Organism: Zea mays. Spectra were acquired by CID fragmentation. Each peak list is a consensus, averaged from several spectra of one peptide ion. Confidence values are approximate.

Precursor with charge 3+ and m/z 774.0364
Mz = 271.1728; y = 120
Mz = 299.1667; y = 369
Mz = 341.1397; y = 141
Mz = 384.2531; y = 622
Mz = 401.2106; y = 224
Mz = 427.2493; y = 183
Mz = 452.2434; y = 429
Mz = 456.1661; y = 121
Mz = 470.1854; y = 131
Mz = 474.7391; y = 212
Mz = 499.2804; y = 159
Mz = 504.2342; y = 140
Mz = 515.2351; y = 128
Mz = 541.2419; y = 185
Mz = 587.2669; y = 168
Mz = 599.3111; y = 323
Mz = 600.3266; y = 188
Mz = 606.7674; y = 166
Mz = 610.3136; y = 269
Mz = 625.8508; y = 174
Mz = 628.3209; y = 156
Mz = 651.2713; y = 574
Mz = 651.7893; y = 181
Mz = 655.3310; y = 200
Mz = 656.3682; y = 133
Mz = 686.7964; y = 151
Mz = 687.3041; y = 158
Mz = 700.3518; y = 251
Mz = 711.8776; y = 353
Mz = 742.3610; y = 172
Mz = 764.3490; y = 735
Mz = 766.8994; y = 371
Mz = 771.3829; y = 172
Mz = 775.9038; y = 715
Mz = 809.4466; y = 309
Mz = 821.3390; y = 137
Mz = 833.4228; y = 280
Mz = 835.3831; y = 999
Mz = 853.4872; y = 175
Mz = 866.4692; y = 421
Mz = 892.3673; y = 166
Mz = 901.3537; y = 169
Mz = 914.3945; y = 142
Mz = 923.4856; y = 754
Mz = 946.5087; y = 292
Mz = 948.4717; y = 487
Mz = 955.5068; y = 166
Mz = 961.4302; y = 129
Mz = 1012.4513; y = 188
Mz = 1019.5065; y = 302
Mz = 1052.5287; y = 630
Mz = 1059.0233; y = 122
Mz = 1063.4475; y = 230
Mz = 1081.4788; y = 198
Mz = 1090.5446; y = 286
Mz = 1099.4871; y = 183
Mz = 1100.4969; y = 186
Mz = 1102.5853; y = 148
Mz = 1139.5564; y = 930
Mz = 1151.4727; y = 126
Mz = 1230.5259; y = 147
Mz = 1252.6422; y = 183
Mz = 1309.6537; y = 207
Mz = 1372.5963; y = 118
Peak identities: 835.38 is y7 | 764.35 is y6 | 651.27 is y5 | 948.47 is y8 | 1019.51 is y9 | 1090.54 is y10 | 700.35 is y6-CH4SO | 401.21 is b3 | 474.74 is y8++ | 1081.48 is b10-H2O | 1012.45 is b9 | 1100.50 is b10 M+1 | 1099.49 is b10 | 771.38 is y7-CH4SO | 587.27 is y5-CH4SO | 955.51 is y9-CH4SO | 1230.53 is b11 | 341.14 is int. PNE | 504.23 is y4 | 456.17 is int. PNED | 1372.60 is b13
Proposed peptide: WLTPNEDGVSMAALALM[Oxidation]NQDK (firm)
PTMs: oxidation on M17; Matched intensity: 34%; Bonds covered: 10 of 20; Protein match: Caffeic acid 3-O-methyltransferase (COMT, Q06509); Position in protein: 115-135; Taxon: Zea mays; Residues the ladder does not order: W1-T3, P4-V9, N18-K21